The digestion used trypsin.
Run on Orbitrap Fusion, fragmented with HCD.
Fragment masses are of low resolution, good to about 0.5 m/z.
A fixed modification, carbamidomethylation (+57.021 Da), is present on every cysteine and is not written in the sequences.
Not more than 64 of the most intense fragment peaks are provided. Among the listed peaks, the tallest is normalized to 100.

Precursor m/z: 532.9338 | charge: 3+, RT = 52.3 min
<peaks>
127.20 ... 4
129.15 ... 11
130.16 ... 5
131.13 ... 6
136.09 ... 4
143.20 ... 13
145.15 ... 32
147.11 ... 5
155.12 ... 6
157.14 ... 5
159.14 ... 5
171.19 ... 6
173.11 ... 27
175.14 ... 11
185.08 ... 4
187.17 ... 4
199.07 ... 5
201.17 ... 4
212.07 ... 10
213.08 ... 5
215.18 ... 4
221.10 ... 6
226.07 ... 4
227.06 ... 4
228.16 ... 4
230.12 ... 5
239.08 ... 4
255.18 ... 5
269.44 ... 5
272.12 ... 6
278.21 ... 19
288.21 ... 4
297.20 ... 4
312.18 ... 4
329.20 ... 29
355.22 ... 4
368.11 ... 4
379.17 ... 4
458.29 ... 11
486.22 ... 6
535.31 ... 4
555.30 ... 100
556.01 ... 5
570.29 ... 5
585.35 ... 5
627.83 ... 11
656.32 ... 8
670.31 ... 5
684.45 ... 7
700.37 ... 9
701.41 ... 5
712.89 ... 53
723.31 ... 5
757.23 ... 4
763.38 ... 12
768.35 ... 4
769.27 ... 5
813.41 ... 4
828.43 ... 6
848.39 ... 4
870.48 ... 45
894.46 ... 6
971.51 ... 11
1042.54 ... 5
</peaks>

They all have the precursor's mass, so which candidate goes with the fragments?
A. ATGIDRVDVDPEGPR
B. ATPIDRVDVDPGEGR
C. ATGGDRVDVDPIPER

A, sequence ATGIDRVDVDPEGPR. Matched ions (b and y): 17 for A, 4 for B and 9 for C.

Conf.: secure
Ions assigned: 555.30 -> y5+ | 712.89 -> y13++ | 145.15 -> a2+ | 329.20 -> y3+ | 173.11 -> b2+ | 278.21 -> y5++ | 763.38 -> y14++ | 458.29 -> y4+ | 627.83 -> y11++ | 175.14 -> y1+ | 212.07 -> b3-H2O+ | 684.45 -> y12++ | 155.12 -> b2-H2O+ | 828.43 -> b8+ | 272.12 -> y2+ | 255.18 -> y2-NH3+ | 230.12 -> b3+ | 157.14 -> y1-H2O+ | 1042.54 -> b10+ | 670.31 -> y6+ | 312.18 -> y3-NH3+